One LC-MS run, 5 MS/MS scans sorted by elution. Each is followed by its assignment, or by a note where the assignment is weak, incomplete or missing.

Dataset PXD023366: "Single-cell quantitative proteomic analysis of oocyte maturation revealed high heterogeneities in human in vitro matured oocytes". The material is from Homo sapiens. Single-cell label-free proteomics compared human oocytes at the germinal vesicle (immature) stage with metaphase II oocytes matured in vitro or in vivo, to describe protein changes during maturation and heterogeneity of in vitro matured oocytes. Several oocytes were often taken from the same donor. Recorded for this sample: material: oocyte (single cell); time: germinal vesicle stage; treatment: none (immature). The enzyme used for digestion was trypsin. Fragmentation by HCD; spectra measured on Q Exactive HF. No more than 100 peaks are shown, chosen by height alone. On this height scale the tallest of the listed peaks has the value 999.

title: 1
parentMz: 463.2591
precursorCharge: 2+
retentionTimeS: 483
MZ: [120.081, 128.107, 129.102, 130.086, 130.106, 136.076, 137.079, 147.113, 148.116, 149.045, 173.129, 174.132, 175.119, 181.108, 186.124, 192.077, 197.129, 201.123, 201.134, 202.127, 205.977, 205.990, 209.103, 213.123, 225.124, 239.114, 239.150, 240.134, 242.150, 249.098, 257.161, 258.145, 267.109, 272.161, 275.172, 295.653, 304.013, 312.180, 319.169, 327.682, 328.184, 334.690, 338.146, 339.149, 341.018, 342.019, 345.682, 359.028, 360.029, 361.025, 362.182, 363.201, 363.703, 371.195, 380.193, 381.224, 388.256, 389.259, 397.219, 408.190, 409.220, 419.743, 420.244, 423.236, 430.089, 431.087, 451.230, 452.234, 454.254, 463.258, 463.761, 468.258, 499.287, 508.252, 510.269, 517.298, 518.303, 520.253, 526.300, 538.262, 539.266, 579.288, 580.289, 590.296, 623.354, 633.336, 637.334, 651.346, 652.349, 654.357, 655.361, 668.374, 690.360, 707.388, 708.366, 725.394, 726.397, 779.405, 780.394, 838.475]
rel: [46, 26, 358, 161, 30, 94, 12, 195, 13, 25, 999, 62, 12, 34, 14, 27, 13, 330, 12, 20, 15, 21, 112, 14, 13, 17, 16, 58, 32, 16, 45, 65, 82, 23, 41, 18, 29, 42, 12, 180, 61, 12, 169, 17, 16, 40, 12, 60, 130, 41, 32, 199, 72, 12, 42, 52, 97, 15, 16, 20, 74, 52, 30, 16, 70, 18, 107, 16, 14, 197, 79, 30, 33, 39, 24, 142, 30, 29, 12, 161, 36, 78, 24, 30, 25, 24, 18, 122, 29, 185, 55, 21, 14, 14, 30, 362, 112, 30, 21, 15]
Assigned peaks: 147.11 y1+ +K, 275.17 y2+ +Q, 388.26 y3+ +L, 517.30 y4+ +E, 654.36 y5+ +H, 327.68 y5++, 725.39 y6+ +A, 363.20 y6++, 838.48 y7+ +L, 419.74 y7++, 201.12 b2+ +SL, 272.16 b3+ +A, 409.22 b4+ +H, 538.26 b5+ +E, 651.35 b6+ +L, 779.41 b7+ +Q, 129.10 y1-H2O+, 130.09 y1-NH3+, 257.16 y2-H2O+, 258.15 y2-NH3+, 499.29 y4-H2O+, 637.33 y5-NH3+, 319.17 y5-NH3++, 707.39 y6-H2O+, 708.37 y6-NH3+, 520.25 b5-H2O+, 633.34 b6-H2O+, 173.13 a2+, 381.22 a4+, 510.27 a5+, 623.35 a6+, 454.25 precursor-H2O++, 463.26 precursor++, 181.11 internal AH-CO, 209.10 internal AH, 239.11 internal HE-CO, 242.15 internal LQ, 249.10 internal HE-H2O, 267.11 internal HE, 338.15 internal AHE, 362.18 internal HEL-H2O, 371.20 internal ELQ, 380.19 internal HEL, 451.23 internal LAHE, 508.25 internal HELQ, 130.11 y1-H2O+ iso1, 148.12 y1+ iso1, 174.13 a2+ iso1, 202.13 b2+ iso1, 328.18 y5++ iso1, 339.15 internal AHE iso1, 363.70 y6++ iso1, 389.26 y3+ iso1, 420.24 y7++ iso1, 452.23 internal LAHE iso1, 463.76 precursor++ iso1, 518.30 y4+ iso1, 539.27 b5+ iso1, 652.35 b6+ iso1, 655.36 y5+ iso1, 726.40 y6+ iso1
Ranking:
  SLAHELQK: confident
Bond coverage: 7 of 7; Observed mass: 924.504 Da; Residues whose order the peaks leave open: none

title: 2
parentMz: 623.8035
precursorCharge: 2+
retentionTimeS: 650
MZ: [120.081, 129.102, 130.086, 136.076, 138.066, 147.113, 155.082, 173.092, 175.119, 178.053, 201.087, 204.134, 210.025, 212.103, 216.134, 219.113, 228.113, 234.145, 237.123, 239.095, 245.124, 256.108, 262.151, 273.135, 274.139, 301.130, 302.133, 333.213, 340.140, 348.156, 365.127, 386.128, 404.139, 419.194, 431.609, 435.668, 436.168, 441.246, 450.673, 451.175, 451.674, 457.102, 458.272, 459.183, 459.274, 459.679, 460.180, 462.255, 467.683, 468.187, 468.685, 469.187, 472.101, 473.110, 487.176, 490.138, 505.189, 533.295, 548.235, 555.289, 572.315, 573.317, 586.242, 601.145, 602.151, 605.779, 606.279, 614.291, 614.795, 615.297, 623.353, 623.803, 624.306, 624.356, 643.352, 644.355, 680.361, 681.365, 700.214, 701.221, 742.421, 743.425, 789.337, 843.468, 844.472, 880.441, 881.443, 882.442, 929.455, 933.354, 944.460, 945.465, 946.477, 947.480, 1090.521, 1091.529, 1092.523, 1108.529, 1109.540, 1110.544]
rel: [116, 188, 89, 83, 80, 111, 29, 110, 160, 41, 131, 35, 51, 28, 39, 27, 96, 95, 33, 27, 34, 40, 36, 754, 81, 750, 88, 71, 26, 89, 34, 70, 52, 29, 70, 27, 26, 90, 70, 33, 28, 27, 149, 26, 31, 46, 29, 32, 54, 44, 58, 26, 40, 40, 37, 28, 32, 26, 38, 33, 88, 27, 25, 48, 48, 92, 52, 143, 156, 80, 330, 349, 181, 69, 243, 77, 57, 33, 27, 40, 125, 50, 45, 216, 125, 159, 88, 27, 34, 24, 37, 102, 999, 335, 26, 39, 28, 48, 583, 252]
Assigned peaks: 175.12 y1+ +R, 262.15 y2+ +S, 458.27 y4+ +PV, 572.32 y5+ +N, 643.35 y6+ +A, 742.42 y7+ +V, 843.47 y8+ +T, 946.48 y9+ +C, 1109.54 y10+ +Y, 301.13 b2+ +HY, 404.14 b3+ +C, 505.19 b4+ +T, 789.34 b7+ +VAN, 245.12 y2-NH3+, 441.25 y4-NH3+, 555.29 y5-NH3+, 929.46 y9-NH3+, 1091.53 y10-H2O+, 386.13 b3-H2O+, 487.18 b4-H2O+, 586.24 b5-H2O+, 273.14 a2+, 614.80 precursor-H2O++, 623.80 precursor++, 212.10 internal NP, 136.08 immonium Y, 274.14 a2+ iso1, 302.13 b2+ iso1, 459.27 y4+ iso1, 573.32 y5+ iso1, 615.30 precursor-H2O++ iso1, 624.31 precursor++ iso1, 644.36 y6+ iso1, 743.43 y7+ iso1, 844.47 y8+ iso1, 947.48 y9+ iso1, 1092.52 y10-H2O+ iso1, 1110.54 y10+ iso1
Ranking:
  HYCTVANPVSR: confident
Bond coverage: 9 of 10; Observed mass: 1245.592 Da; Residues whose order the peaks leave open: P8-V9

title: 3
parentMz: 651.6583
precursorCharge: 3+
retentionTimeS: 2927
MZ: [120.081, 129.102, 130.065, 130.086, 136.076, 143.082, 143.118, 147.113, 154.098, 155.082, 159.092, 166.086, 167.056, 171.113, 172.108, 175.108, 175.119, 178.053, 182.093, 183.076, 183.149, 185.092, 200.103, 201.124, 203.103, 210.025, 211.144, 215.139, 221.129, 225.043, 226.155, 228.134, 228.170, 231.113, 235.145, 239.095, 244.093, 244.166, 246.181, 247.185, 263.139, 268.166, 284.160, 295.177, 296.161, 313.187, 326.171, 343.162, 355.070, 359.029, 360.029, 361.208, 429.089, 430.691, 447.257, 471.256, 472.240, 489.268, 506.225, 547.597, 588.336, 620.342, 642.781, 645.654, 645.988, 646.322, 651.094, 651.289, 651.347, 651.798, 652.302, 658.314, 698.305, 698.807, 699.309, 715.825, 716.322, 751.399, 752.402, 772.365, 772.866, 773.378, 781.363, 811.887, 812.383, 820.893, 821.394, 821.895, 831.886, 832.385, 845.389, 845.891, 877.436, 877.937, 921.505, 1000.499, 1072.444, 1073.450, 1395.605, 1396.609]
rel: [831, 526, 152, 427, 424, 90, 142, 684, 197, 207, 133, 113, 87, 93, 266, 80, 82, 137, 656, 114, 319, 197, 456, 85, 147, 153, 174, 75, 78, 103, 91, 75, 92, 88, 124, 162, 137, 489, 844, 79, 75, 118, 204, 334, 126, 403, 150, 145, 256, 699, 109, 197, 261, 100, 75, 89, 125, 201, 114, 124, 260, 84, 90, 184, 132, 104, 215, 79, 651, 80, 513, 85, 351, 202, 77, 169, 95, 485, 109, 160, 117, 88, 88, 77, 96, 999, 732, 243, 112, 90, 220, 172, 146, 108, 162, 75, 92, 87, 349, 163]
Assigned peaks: 147.11 y1+ +K, 246.18 y2+ +V, 361.21 y3+ +D, 489.27 y4+ +Q, 588.34 y5+ +V, 751.40 y6+ +Y, 921.51 y8+ +GI, 658.31 y11++ +ENE(+21.98), 715.83 y12++ +D, 772.37 y13++ +L, 820.89 y14++ +P, 547.60 y14+++, 877.44 y15++ +I, 200.10 b2+ +QA, 313.19 b3+ +I, 129.10 y1-H2O+, 130.09 y1-NH3+, 228.17 y2-H2O+, 471.26 y4-H2O+, 472.24 y4-NH3+, 811.89 y14-H2O++, 812.38 y14-NH3++, 182.09 b2-H2O+, 183.08 b2-NH3+, 295.18 b3-H2O+, 296.16 b3-NH3+, 620.34 b6-H2O+, 172.11 a2+, 645.65 precursor-H2O+++, 143.12 internal GI-CO, 171.11 internal GI, 183.15 internal IP-CO, 211.14 internal IP, 228.13 internal VQ, 235.15 internal YV-CO, 244.09 internal EN, 263.14 internal YV, 326.17 internal PLD, 343.16 internal VQD, 506.23 internal YVQD, 136.08 immonium Y, 247.19 y2+ iso1, 645.99 precursor-H2O+++ iso1, 646.32 precursor-H2O+++ iso2, 716.32 y12++ iso1, 752.40 y6+ iso1, 772.87 y13++ iso1, 821.39 y14++ iso1, 821.90 y14++ iso2, 877.94 y15++ iso1
Ranking:
  QAIPLDENEGIYVQDVK with a sodium ion in place of a proton (+21.982 Da); the site is not settled: fairly confident
Observed mass: 1951.953 Da

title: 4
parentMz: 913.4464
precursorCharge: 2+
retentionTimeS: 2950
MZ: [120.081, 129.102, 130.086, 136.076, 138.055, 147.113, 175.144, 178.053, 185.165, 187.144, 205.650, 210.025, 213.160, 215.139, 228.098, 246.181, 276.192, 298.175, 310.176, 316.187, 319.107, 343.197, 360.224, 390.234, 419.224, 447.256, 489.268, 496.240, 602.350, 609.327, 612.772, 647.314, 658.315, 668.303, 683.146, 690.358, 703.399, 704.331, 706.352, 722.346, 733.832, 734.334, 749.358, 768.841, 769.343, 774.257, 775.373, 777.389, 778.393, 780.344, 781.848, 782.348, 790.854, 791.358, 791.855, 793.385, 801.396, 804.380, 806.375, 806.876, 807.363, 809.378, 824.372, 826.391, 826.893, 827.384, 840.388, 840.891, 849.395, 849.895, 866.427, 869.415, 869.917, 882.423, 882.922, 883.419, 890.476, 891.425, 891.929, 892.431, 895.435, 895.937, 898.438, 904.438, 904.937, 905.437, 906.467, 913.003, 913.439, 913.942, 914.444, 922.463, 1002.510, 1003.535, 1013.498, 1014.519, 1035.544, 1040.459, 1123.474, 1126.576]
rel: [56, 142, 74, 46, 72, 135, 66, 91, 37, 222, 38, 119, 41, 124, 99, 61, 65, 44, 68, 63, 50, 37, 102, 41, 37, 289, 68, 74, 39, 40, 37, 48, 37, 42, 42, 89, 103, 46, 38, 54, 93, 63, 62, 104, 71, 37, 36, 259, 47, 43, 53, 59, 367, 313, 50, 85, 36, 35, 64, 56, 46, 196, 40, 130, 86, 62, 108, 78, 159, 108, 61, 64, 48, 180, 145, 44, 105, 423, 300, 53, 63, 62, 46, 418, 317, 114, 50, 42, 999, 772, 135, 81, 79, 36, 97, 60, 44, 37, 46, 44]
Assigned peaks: 147.11 y1+ +K, 246.18 y2+ +V, 360.22 y3+ +N, 489.27 y4+ +E, 602.35 y5+ +I, 703.40 y6+ +T, 1002.51 y9+ +PSD, 806.38 y14++, 215.14 b2+ +TI, 316.19 b3+ +T, 129.10 y1-H2O+, 130.09 y1-NH3+, 343.20 y3-NH3+, 801.40 y7-NH3+, 298.18 b3-H2O+, 187.14 a2+, 904.44 precursor-H2O++, 913.44 precursor++, 806.88 y14++ iso1, 904.94 precursor-H2O++ iso1, 905.44 precursor-H2O++ iso2, 913.94 precursor++ iso1, 914.44 precursor++ iso2
Ranking:
  TITLEVEPSDTIENVK + a potassium ion in place of a proton (+37.956 Da) (site open): fairly confident
Observed mass: 1824.878 Da

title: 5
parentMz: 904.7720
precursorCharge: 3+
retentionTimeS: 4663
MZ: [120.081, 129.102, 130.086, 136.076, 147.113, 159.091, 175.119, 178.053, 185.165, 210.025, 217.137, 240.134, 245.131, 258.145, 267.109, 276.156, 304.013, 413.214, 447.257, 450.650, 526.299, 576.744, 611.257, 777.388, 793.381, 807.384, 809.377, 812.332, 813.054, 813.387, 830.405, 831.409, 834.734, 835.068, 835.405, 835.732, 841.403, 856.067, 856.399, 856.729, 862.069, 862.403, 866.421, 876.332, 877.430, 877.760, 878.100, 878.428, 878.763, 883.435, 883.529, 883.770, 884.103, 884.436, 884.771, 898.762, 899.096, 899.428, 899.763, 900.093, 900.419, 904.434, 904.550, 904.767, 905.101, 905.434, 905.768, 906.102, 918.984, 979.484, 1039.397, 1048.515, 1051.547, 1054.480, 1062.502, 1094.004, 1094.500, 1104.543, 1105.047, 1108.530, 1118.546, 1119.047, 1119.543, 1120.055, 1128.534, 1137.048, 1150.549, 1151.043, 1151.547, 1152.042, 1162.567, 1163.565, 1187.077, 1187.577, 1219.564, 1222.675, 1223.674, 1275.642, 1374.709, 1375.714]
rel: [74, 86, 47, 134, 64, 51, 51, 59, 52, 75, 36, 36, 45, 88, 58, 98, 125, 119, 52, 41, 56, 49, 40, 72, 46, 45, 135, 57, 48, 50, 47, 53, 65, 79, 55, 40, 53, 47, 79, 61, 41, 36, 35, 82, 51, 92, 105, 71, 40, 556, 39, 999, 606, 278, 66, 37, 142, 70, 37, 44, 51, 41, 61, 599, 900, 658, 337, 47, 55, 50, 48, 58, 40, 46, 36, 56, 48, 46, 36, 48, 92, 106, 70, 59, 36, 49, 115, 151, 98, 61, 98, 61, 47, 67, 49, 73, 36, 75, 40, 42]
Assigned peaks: nothing assigned
Ranking: unassigned
Observed mass: 2711.294 Da